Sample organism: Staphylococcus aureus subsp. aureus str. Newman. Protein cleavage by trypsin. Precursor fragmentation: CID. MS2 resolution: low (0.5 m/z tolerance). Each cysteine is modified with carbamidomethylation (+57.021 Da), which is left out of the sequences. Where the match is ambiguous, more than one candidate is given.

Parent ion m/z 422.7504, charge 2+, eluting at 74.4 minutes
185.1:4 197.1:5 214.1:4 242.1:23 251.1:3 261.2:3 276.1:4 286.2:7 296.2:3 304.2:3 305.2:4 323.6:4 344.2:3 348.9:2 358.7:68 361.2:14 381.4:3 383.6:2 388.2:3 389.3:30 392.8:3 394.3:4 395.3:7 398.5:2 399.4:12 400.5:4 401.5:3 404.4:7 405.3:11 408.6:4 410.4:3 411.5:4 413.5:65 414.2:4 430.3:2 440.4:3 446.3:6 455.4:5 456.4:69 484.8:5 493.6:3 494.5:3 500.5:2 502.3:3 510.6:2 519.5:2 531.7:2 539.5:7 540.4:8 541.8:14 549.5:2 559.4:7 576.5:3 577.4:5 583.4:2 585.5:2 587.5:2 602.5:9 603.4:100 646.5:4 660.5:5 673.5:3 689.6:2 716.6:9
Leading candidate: GAIFGLTR[+10.0083]
Confidence in the match: 0.99
Error: +2.4 ppm; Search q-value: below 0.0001; From protein: Glycerol kinase (glpK, A6QGJ8); Taxon: Staphylococcus aureus; Measured neutral mass: 843.486 Da; Residues the ladder does not order: G1-A2
Matched peaks: 185.1 is y1; 242.1 is b3; 286.2 is y2; 358.7 is y6^2; 389.3 is b4; 399.4 is y3; 400.5 is y3+i; 413.5 is p-H2O^2; 446.3 is b5; 456.4 is y4; 559.4 is b6; 603.4 is y5; 660.5 is b7; 716.6 is y6